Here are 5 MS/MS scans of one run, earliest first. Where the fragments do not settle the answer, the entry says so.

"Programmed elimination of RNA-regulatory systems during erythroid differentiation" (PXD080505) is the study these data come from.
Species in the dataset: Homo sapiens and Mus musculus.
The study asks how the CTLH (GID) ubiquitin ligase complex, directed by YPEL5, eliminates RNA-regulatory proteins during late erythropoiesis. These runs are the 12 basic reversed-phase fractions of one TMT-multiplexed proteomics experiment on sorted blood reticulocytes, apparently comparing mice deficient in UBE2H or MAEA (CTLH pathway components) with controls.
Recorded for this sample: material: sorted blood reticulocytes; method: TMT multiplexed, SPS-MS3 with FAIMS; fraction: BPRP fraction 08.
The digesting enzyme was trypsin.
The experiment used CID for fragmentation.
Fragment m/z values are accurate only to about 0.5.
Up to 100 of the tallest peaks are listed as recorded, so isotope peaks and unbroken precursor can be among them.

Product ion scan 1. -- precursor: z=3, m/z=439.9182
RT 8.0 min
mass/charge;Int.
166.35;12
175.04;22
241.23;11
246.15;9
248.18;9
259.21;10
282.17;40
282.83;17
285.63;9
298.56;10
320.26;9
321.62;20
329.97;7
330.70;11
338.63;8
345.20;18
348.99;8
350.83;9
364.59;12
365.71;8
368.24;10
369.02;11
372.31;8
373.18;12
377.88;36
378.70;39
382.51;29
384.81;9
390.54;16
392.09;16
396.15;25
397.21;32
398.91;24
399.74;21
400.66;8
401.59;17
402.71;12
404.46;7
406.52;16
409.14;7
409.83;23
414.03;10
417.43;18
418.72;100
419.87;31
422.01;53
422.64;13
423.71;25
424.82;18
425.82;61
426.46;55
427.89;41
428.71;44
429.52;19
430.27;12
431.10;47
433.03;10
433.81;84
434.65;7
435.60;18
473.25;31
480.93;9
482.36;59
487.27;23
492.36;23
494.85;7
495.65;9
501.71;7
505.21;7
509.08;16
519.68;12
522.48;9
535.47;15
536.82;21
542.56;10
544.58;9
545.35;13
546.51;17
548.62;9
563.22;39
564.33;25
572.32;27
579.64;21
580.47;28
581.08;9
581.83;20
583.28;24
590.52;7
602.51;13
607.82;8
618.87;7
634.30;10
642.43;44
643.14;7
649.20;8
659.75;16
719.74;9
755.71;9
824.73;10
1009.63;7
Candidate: (tmt)-PVHIC(cam)HVAR, probability 0.99
Annotation: 418.72: b5++; 482.36: y4; 426.46: b2; 642.43: y5; 282.17: b3++; 378.70: y6++; 563.22: b3; 572.32: b8++; 175.04: y1; 536.82: b7++; 345.20: y3; 535.47: a3; 246.15: y2; 338.63: b4++; 329.97: b4-H2O++

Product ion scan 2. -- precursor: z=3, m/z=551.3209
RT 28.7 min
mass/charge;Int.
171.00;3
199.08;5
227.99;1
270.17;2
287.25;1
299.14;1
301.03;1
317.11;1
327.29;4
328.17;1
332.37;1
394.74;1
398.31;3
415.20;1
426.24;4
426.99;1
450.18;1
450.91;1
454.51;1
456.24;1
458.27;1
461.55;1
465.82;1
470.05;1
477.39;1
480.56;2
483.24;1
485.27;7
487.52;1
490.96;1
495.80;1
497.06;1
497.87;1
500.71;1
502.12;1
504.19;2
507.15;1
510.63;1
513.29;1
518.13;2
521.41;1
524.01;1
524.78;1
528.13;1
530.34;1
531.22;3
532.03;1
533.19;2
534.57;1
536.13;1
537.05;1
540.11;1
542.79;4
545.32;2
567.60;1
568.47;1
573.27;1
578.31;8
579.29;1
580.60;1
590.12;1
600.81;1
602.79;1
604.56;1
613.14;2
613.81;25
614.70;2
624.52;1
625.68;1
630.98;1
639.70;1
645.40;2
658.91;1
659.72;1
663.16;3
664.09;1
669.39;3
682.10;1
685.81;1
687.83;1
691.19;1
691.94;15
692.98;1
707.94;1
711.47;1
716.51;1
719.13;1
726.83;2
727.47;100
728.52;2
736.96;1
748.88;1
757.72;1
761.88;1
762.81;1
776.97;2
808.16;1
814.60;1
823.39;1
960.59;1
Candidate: VVAGVATALGHK(tmt)YH, probability 0.99
Annotation: 727.47: y12++; 613.81: y9++; 691.94: y11++; 578.31: y8++; 485.27: y12+++; 199.08: b2; 327.29: b4; 426.24: b5; 669.39: b8; 398.31: a5; 776.97: y13++

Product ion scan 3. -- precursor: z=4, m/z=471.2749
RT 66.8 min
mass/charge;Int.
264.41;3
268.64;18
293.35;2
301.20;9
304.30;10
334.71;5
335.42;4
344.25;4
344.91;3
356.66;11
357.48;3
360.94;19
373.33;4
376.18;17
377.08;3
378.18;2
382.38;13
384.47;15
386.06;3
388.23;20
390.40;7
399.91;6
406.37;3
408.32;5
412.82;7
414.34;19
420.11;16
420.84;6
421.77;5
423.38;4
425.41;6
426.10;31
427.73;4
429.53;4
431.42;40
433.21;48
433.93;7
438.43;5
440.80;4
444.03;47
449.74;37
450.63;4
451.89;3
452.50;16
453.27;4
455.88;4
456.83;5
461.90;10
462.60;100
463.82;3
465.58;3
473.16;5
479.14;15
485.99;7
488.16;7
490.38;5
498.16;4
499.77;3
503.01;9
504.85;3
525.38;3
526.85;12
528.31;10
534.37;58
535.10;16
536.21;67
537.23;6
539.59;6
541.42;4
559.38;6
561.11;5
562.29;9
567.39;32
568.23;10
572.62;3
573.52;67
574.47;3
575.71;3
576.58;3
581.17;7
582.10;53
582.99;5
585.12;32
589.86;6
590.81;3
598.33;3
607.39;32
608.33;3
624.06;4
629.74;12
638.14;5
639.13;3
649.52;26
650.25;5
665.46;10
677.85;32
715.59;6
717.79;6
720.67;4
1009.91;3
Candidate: (tmt)-ALNGFT(-h2o)PLHIAC(cam)K(tmt), probability 0.85; none of these, probability 0.15
Annotation: 536.21: y2; 534.37: y7++; 582.10: b9++; 433.21: y9+++; 585.12: b4; 677.85: y10++; 607.39: y3; 649.52: y9++; 414.34: b2; 360.94: y4++; 268.64: y2++; 376.18: y1; 452.50: y10+++; 384.47: y8+++; 629.74: b10-NH3++ or b10-H2O++; 356.66: y7+++; 304.30: y3++; 528.31: b3; 301.20: b1; 537.23: y2 13C; 377.08: y1 13C; 608.33: y3 13C

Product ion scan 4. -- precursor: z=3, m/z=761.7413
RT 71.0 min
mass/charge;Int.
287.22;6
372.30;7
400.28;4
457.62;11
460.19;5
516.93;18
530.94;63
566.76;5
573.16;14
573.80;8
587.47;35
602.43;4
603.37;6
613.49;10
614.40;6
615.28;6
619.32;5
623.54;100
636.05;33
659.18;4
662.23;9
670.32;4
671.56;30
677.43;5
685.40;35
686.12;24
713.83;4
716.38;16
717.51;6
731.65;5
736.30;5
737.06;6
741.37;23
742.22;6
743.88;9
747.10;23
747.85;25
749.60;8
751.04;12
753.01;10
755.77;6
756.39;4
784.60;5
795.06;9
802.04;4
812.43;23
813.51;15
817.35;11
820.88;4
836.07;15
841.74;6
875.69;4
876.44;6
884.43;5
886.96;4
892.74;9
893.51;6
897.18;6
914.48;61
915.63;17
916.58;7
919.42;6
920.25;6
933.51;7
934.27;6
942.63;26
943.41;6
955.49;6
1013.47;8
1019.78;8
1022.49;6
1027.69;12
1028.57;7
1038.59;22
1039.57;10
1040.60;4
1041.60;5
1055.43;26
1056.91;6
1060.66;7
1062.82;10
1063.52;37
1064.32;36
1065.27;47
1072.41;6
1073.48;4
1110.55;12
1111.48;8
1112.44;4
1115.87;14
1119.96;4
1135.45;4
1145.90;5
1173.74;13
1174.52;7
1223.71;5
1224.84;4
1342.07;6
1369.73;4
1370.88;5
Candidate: (tmt)-GIVNGAAPELPVPTGGPMAGAR with a sodium ion in place of a proton (+21.982 Da); the site is not settled, probability 0.90
Annotation: 530.94: b9++; 914.48: y10; 587.47: b10++; 685.40: b12++; 636.05: b11++; 1055.43: b21++; 942.63: y20++; 741.37: b6; 812.43: b7; 915.63: y10 13C; 716.38: y8; 813.51: b7 13C; 836.07: y18++; 1173.74: b10; 1110.55: y12; 817.35: y9; 613.49: b4; 1013.47: y11; 1019.78: b20++; 1111.48: y12 13C; 372.30: a2; 1060.66: b9; 742.22: b6 13C; 717.51: y8 13C; 287.22: b1; 955.49: b18++; 1223.71: y13; 602.43: y6; 400.28: b2; 670.32: b5; 1369.73: b12; 1224.84: y13 13C; 659.18: y7

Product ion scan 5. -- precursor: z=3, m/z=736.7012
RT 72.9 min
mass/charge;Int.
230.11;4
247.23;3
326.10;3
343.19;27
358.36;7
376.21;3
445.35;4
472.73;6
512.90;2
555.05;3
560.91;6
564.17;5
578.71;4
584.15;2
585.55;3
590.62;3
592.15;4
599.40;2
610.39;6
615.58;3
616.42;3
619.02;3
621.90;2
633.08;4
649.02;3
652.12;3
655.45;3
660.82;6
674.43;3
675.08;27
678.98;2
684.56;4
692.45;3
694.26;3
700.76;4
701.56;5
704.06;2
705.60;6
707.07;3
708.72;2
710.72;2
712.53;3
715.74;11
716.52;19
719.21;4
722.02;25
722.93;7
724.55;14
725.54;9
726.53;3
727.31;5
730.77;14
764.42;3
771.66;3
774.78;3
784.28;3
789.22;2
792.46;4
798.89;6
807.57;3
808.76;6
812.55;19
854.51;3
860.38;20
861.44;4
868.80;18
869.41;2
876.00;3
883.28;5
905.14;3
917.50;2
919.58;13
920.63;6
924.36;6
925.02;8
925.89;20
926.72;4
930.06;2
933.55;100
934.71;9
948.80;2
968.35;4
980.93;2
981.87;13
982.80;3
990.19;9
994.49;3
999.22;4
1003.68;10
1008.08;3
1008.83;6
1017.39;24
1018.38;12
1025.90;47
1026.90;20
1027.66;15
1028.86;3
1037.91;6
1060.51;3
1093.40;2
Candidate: none found